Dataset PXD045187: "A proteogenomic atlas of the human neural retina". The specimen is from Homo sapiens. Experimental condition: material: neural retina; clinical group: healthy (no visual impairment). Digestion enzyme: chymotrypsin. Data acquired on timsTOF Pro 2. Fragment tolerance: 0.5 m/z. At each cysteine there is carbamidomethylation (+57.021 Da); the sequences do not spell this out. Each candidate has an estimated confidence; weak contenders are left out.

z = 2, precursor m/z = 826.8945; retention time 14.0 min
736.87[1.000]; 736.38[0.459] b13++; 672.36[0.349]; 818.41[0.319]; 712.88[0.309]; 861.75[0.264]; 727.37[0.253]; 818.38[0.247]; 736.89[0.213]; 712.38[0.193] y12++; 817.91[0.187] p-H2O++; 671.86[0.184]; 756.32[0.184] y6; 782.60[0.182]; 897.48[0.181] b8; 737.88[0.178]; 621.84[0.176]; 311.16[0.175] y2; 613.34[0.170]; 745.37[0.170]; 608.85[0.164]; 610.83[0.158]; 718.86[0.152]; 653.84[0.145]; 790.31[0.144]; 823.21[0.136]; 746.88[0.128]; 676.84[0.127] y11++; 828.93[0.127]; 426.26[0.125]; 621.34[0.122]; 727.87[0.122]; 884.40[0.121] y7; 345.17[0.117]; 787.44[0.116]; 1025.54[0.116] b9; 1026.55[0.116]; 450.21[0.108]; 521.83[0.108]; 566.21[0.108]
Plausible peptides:
1. NDALRQAKQESTEY (0.99)
Mods: none
Formula: C68H109N21O27
Monoisotopic mass: 1651.7802 Da
Mass error: -3.5 ppm
Intensity explained: 22%
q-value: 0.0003
Cleavage: one end was not made by the enzyme
Order taken from the database: N1-D2, L4-A7, E10-T12